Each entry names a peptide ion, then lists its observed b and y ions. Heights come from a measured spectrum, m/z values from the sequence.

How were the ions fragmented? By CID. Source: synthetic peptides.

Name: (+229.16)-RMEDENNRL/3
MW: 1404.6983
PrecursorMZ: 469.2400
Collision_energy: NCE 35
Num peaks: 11
323.681 17 b3++
380.683 4 y6++
381.194 100 b4++
402.246 4 y3+
445.716 38 b5++
502.737 8 b6++
516.289 17 y4+
559.759 8 b7++
645.331 33 y5+
646.354 12 b3+
760.358 4 y6+

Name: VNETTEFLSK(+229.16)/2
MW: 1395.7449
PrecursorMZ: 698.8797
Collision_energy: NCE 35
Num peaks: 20
343.161 8 b3+
376.276 68 y1+
426.755 2 y5++
444.209 4 b4+
463.308 100 y2+
477.279 3 y6++
527.803 4 y7++
545.257 7 b5+
576.392 48 y3+
592.324 6 y8++
649.346 10 y9++
674.299 11 b6+
723.460 46 y4+
821.368 20 b7+
852.503 19 y5+
934.452 47 b8+
953.551 20 y6+
1021.484 20 b9+
1054.598 26 y7+
1183.641 4 y8+

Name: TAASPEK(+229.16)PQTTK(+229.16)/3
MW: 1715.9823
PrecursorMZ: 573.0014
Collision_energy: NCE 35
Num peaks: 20
173.092 2 b2+
244.129 3 b3+
331.161 10 b4+
376.276 4 y1+
402.245 43 y5++
457.761 35 b7++
477.323 7 y2+
506.287 3 b8++
557.257 4 b6+
578.371 6 y3+
580.874 5 y6++
620.840 6 b10++
645.395 4 y7++
671.364 5 b11++
693.922 100 y8++
706.430 2 y4+
737.438 18 y9++
772.956 17 y10++
803.482 38 y5+
914.514 13 b7+

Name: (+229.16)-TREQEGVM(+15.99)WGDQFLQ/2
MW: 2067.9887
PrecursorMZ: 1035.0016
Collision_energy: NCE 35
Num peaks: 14
487.319 6 b2+
535.287 6 y4+
616.362 6 b3+
744.420 11 b4+
767.862 61 b11++
831.891 22 b12++
873.463 89 b5+
893.415 11 y7+
905.425 72 b13++
930.484 100 b6+
961.967 100 b14++
1176.588 11 b8+
1362.667 6 b9+
1534.716 17 b11+

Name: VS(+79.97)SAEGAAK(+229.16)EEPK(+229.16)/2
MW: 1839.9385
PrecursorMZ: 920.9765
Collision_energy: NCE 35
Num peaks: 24
376.276 9 y1+
473.328 47 y2+
555.773 3 b9++
580.358 8 y6++
602.371 19 y3+
611.207 3 b6+
615.877 4 y7++
620.295 2 b10++
644.387 60 y8++
682.244 1 b7+
684.816 3 b11++
708.909 13 y9++
731.414 8 y4+
733.342 9 b12++
744.427 10 y10++
753.281 5 b8+
787.943 100 y11++
1088.672 7 y5+
1110.539 2 b9+
1159.709 9 y6+
1230.746 1 y7+
1239.582 3 b10+
1368.625 16 b11+
1465.677 3 b12+

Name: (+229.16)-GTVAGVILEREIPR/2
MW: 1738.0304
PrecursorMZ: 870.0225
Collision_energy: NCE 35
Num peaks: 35
272.172 14 y2+
287.192 14 b1+
385.256 43 y3+
388.239 33 b2+
456.767 5 y7++
487.308 33 b3+
513.309 14 y8++
514.298 43 y4+
558.345 43 b4+
562.843 10 y9++
591.354 10 y10++
613.377 29 b10++
615.366 29 b5+
626.872 10 y11++
670.399 81 y5+
676.406 10 y12++
677.898 71 b11++
714.435 76 b6+
726.930 14 y13++
734.440 67 b12++
782.967 62 b13++
799.442 19 y6+
827.519 90 b7+
912.526 10 y7+
940.603 48 b8+
1025.610 29 y8+
1069.646 100 b9+
1124.679 10 y9+
1181.700 19 y10+
1225.747 29 b10+
1252.737 14 y11+
1351.806 5 y12+
1354.789 81 b11+
1467.873 48 b12+
1564.926 33 b13+

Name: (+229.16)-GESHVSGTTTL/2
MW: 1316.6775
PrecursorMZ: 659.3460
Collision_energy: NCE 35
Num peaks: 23
233.150 5 y2+
334.197 5 y3+
370.200 23 b5++
413.716 23 b6++
416.234 18 b2+
435.245 3 y4+
442.227 29 b7++
451.733 3 y9++
492.751 66 b8++
503.266 11 b3+
516.254 5 y10++
543.275 60 b9++
579.298 44 y6+
593.799 74 b10++
640.325 45 b4+
678.367 8 y7+
739.394 100 b5+
815.426 3 y8+
826.426 35 b6+
883.447 15 b7+
902.458 8 y9+
984.495 16 b8+
1085.542 3 b9+

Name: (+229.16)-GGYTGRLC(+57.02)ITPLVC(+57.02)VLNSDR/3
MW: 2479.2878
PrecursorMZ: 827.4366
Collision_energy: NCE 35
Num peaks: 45
287.192 2 b1+
344.213 3 b2+
377.178 4 y3+
411.227 11 b6++
467.769 2 b7++
481.740 1 y8++
491.221 5 y4+
507.276 7 b3+
538.282 2 y9++
547.784 11 b8++
586.808 27 y10++
604.305 14 y5+
608.324 8 b4+
637.332 4 y11++
654.850 16 b10++
665.346 6 b5+
693.874 2 y12++
703.373 13 y6+
759.919 44 b12++
773.889 6 y13++
809.453 38 b13++
863.404 22 y7+
889.468 43 b14++
934.531 3 b7+
936.993 5 y16++
939.002 30 b15++
962.472 18 y8+
987.517 7 y17++
995.544 22 b16++
1052.566 20 b17++
1069.048 5 y18++
1075.556 11 y9+
1094.561 3 b8+
1096.082 5 b18++
1097.559 9 y19++
1153.595 100 b19++
1172.609 40 y10+
1207.646 4 b9+
1273.657 11 y11+
1308.693 7 b10+
1386.741 3 y12+
1518.830 1 b12+
1546.772 2 y13+
1617.898 2 b13+
1659.856 2 y14+

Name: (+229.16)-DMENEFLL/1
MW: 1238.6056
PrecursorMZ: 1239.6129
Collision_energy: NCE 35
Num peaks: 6
476.238 3 b2+
605.280 11 b3+
719.323 14 b4+
848.366 51 b5+
995.434 93 b6+
1108.518 100 b7+

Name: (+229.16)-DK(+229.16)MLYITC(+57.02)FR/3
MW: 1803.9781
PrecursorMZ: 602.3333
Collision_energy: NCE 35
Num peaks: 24
175.119 4 y1+
322.187 4 y2+
345.197 26 b1+
351.731 26 b2++
417.251 50 b3++
473.793 70 b4++
482.218 10 y3+
486.752 2 y7++
552.272 8 y8++
555.325 84 b5++
583.266 44 y4+
611.867 36 b6++
662.391 40 b7++
696.350 44 y5+
702.455 2 b2+
730.901 100 y9++
742.406 24 b8++
815.940 34 b9++
833.496 2 b3+
859.413 44 y6+
946.580 6 b4+
972.497 16 y7+
1103.538 10 y8+
1109.643 6 b5+

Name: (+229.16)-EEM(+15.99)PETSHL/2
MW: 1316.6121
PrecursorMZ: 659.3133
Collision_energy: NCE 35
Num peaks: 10
269.161 30 y2+
356.193 10 y3+
457.241 20 y4+
488.255 20 b2+
593.766 100 b8++
635.291 50 b3+
683.336 20 y6+
861.386 30 b5+
962.434 40 b6+
1049.466 60 b7+